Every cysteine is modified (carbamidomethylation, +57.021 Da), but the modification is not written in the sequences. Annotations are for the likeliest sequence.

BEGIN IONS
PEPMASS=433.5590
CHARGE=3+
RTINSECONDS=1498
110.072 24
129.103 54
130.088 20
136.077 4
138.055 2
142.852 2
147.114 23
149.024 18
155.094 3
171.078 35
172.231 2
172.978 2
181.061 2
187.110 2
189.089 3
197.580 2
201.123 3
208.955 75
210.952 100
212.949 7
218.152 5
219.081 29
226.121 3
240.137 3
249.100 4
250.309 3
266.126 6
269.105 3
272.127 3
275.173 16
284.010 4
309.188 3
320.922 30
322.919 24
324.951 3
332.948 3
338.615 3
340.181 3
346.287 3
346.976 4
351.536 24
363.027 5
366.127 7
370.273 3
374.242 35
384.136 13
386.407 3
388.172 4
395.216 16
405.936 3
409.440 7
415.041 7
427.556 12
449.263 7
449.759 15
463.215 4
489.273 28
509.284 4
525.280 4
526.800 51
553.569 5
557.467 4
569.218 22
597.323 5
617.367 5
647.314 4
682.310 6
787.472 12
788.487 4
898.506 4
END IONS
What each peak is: 110.072: immonium H, 129.103: y1-H2O, 130.088: y1-NH3, 147.114: y1, 201.123: y2-NH3, 218.152: y2, 219.081: a2, 266.126: int(HQ), 272.127: int(DVG), 275.173: y3, 309.188: y6++, 351.536: y10+++, 366.127: b3-H2O, 374.242: y4, 384.136: b3, 395.216: y11+++, 427.556: parent-H2O+++, 449.263: y9-H2O++, 449.759: y9-NH3++, 463.215: b8++, 489.273: y5, 526.800: y10++, 569.218: b5, 617.367: y6, 787.472: y8, 898.506: y9-NH3
Match: DMHQGLKDVGAK
Conf.: confident
Calculated monoisotopic mass: 1297.6449 Da; Intensity explained: 51%; Source protein: Transmembrane and coiled-coil domains protein 1 (TMCC1, O94876); Species: Homo sapiens; Order taken from the database: none

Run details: Organism: Homo sapiens. The peptides result from digestion with trypsin. Tandem mass spectra were obtained by HCD.